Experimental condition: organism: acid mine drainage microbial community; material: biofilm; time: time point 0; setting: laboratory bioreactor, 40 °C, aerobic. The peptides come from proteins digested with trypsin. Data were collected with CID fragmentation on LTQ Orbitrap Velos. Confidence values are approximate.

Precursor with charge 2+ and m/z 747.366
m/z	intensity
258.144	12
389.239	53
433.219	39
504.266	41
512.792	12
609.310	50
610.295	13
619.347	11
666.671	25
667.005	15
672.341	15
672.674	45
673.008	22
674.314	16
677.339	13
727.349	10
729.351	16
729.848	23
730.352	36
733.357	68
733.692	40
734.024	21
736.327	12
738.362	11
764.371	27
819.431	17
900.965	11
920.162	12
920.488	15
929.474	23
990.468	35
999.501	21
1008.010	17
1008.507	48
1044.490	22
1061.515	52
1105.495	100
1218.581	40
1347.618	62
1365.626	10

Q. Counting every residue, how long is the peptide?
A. Number of residues: 12.

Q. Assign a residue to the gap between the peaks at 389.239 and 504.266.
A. The gap equals 115.027 and corresponds to aspartate (D), which has a residue mass of 115.027.

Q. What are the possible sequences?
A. FERPFSPEDLEK
Estimated probability: 0.99

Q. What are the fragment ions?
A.
  258.144 y2-H2O
  389.239 y3
  433.219 b3
  504.266 y4
  609.310 y10^2
  674.314 b11^2
  677.339 b5
  738.362 prec-H2O^2
  764.371 b6
  990.468 b8
  1044.490 y9-NH3
  1061.515 y9
  1105.495 b9
  1218.581 b10
  1347.618 b11

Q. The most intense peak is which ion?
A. The m/z 1105.495 peak is b9, meaning the first 9 residues (FERPFSPED), charge 1+.

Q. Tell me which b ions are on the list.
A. b3, b5, b6, b8, b9, b10 and b11.

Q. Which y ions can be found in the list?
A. y3, y4, y9 and y10.

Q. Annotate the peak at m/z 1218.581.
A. The ion at m/z 1218.581 is b10, corresponding to the first 10 residues (FERPFSPEDL), charge 1+.